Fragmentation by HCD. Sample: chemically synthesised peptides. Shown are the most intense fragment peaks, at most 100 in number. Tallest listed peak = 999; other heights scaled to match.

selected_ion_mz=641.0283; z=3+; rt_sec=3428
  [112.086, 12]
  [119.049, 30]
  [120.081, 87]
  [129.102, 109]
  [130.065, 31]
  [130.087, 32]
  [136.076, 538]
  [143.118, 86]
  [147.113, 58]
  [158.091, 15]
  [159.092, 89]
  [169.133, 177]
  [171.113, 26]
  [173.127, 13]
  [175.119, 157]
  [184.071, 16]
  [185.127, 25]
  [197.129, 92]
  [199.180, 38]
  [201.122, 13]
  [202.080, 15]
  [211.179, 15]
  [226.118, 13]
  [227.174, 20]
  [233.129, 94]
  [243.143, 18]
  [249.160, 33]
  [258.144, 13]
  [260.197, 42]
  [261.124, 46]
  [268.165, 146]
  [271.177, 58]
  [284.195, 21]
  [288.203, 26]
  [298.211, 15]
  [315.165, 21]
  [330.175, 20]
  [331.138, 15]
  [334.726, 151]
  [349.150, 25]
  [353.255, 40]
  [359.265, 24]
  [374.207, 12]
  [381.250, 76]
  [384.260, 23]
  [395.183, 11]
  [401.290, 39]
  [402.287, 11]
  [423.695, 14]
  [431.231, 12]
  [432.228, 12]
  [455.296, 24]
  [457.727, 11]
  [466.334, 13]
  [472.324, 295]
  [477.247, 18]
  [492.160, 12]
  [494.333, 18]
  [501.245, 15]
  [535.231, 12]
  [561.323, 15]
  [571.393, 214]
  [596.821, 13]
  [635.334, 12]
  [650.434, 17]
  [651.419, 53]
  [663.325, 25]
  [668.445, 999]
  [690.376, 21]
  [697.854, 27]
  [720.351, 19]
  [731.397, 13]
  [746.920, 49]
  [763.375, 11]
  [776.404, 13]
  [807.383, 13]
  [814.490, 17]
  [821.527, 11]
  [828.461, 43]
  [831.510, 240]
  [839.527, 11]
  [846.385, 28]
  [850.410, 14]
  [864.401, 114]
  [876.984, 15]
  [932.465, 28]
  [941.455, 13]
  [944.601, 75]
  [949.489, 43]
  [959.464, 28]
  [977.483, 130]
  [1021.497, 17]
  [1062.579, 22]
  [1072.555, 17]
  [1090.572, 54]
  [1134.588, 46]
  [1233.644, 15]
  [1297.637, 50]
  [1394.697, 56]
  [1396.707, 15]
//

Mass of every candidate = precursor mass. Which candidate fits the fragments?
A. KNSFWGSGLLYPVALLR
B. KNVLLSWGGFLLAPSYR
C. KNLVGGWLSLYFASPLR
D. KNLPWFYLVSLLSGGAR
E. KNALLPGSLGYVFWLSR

Result: A, KNSFWGSGLLYPVALLR. Tally of matched b and y ions: 18 for A, 3 for B, 4 for C, 4 for D and 3 for E.

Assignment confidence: 0.99
Peak annotations: 668.445 is y6; 136.076 is immonium Y; 472.324 is y4; 831.510 is y7; 571.393 is y5; 169.133 is int. PV-CO; 175.119 is y1; 334.726 is y6++; 977.483 is b9; 864.401 is b8; 233.129 is int. YP-CO; 197.129 is int. PV; 159.092 is immonium W; 120.081 is immonium F; 381.250 is int. PVAL; 944.601 is y8; 271.177 is y2-NH3; 1090.572 is b10; 651.419 is y6-NH3; 261.124 is int. YP; 949.489 is a9; 401.290 is y3; 199.180 is int. LL-CO; 846.385 is b8-H2O; 959.464 is b9-H2O; 288.203 is y2; 349.150 is int. NSF; 663.325 is b5; 185.127 is int. AL; 455.296 is y4-NH3; 384.260 is y3-NH3; 1062.579 is a10; 315.165 is int. GSGL; 284.195 is int. GLL; 330.175 is b3; 227.174 is int. LL; 720.351 is b6; 243.143 is b2; 477.247 is b4; 494.333 is int. PVALL; 814.490 is y7-NH3; 1072.555 is b10-H2O; 184.071 is int. NS-H2O; 331.138 is int. WGS; 298.211 is int. ALL; 202.080 is int. NS; 158.091 is y1-NH3; 423.695 is b8-H2O++; 226.118 is b2-NH3; 258.144 is int. SGL; 807.383 is b7; 535.231 is int. NSFW; 374.207 is int. LYP; 112.086 is immonium R-NH3; 635.334 is a5; 395.183 is b7-H2O++
Likely also present: GLPYLIRFLSSDSDVLK (3+), giving 147.113 is y1; 171.113 is b2; 260.197 is y2; 268.165 is b3; 359.265 is y3; 431.231 is b4; 561.323 is y5; 850.410 is y8